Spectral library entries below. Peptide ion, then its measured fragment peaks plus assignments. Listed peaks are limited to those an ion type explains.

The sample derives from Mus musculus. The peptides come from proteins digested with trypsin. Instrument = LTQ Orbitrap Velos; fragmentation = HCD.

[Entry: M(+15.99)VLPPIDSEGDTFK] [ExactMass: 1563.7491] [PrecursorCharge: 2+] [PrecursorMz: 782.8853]
# m/e RelativeIntensity assignment
247.111 100.0 b2
219.115 99.4 a2
296.199 81.5 b3-CH4SO
360.196 76.8 b3
1205.564 53.7 y11
183.113 43.0 b2-CH4SO
423.226 36.2 PPID internal
1108.493 31.7 y10
183.148 28.4 LP-CO internal
326.172 27.3 PID internal
129.103 24.7 y1-H2O
898.375 23.1 y8
567.275 22.8 y5
603.294 22.7 y11^2
147.113 21.8 y1
120.081 17.9 imm(F)
248.110 16.4 b2 iso1
211.147 13.8 LP internal
Confidence in the match: high

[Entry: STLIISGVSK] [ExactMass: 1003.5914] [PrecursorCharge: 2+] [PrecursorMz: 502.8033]
# m/e RelativeIntensity assignment
86.097 100.0 imm(L/I)
284.162 22.1 b3-H2O
129.101 21.2 y1-H2O
590.344 18.5 y6
234.143 18.4 y2
84.081 16.4 imm(K-NH3)
477.261 14.2 y5
72.081 13.6 imm(V)
171.077 11.4 b2-H2O
189.086 11.4 b2
161.091 11.2 a2
147.113 10.7 y1
Confidence in the match: high

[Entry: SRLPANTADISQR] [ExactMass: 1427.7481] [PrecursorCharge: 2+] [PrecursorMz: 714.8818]
# m/e RelativeIntensity assignment
503.292 100.0 y4
926.470 95.3 b9
175.119 85.4 y1
227.112 82.7 b2-NH3
1072.540 55.0 y10
244.138 47.2 b2
1073.525 28.6 y10 iso1
1185.598 19.0 y11
706.359 16.2 precursor-NH3^2
169.098 14.8 PA internal
216.098 14.5 NT internal
357.223 14.1 b3
570.256 13.6 PANTAD internal
329.226 13.0 a3
790.396 12.8 y7
112.087 11.5 imm(R-NH3)
158.092 11.3 y1-NH3
286.153 11.2 y2-NH3
975.459 10.1 y9
141.102 10.1 PA-CO internal
1039.529 10.1 b10
Confidence in the match: high

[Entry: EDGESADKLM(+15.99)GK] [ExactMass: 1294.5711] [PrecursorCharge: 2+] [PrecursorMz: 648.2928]
# m/e RelativeIntensity assignment
129.102 100.0 y1-H2O
227.065 61.4 b2-H2O
102.055 42.1 a1
204.132 36.6 y2
351.167 35.0 y3
147.113 35.0 y1
287.169 29.8 y3-CH4SO
528.339 25.9 y5-CH4SO
865.420 22.7 y8
217.080 22.1 a2
274.100 18.8 a3
245.078 18.5 b2
778.395 17.3 y7
302.096 16.8 b3
Confidence in the match: high